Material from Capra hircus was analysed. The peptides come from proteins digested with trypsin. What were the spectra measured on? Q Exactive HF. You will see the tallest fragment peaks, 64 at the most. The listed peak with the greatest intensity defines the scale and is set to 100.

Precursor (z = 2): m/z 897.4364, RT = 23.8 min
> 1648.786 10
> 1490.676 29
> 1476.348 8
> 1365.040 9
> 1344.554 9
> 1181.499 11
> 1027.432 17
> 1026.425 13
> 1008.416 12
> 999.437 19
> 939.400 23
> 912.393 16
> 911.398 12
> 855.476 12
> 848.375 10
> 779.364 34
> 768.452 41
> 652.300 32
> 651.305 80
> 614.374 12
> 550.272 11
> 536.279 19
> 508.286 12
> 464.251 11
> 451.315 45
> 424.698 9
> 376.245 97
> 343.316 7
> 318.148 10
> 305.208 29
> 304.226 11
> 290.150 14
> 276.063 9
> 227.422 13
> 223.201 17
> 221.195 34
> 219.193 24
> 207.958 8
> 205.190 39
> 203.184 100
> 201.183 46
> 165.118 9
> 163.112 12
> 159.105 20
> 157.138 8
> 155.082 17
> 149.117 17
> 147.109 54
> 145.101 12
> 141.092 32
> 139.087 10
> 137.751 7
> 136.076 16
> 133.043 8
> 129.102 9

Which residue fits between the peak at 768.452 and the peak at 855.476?
The gap equals 87.024 and corresponds to serine (S), which has a residue mass of 87.032.

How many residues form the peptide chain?
10 amino acid residues.

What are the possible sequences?
* (+304.21)-AC(+57.02)DQC(+57.02)SPGYK(+304.21)	99%

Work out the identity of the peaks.
451.315 [y1], 614.374 [y2], 768.452 [y4], 855.476 [y5], 376.245 [b1], 536.279 [b2], 651.305 [b3], 779.364 [b4], 939.400 [b5], 1026.425 [b6], 1008.416 [b6-H2O], 508.286 [a2], 911.398 [a5], 133.043 [imm C(cam)], 136.076 [imm Y]